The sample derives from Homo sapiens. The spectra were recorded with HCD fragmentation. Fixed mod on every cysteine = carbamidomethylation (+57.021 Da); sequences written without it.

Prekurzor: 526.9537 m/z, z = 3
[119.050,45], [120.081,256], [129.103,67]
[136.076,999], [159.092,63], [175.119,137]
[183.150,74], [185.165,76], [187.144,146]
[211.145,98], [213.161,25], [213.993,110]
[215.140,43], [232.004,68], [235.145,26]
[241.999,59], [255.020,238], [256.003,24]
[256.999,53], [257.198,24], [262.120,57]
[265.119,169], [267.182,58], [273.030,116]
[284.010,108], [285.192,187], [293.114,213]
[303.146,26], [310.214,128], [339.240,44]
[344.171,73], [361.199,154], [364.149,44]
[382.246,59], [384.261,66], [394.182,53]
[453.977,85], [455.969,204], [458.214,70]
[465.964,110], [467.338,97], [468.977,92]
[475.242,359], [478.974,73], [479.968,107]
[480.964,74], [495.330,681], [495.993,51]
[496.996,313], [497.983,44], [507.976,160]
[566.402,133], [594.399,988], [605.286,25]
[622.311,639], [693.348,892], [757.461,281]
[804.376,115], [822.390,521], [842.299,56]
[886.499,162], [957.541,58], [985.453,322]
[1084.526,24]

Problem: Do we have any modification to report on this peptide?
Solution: None.

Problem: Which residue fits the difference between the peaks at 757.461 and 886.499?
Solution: With a residue mass of 129.043, glutamate (E) matches the gap of 129.038.

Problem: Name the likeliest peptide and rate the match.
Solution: KGVPLVYEAFNWR - near certain

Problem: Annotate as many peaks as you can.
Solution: immonium F (120.08), immonium Y (136.08), immonium W (159.09), y1 (175.12), int PL-CO (183.15), int LV-CO (185.17), int PL (211.15), int LV (213.16), a3 (257.20), int FN (262.12), int YE-CO (265.12), b3-H2O (267.18), b3 (285.19), int YE (293.11), y4-NH3^2 (303.15), int VPL (310.21), y2-NH3 (344.17), y2 (361.20), int YEA (364.15), b4 (382.25), y3-NH3 (458.21), a5 (467.34), y3 (475.24), b5 (495.33), a6 (566.40), b6 (594.40), y4-NH3 (605.29), y4 (622.31), y5 (693.35), b7 (757.46), y6-H2O (804.38), y6 (822.39), b8 (886.50), b9 (957.54), y7 (985.45), y8 (1084.53)

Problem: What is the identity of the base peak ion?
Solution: The peak at m/z 136.076 belongs to immonium Y, i.e. the immonium ion of tyrosine.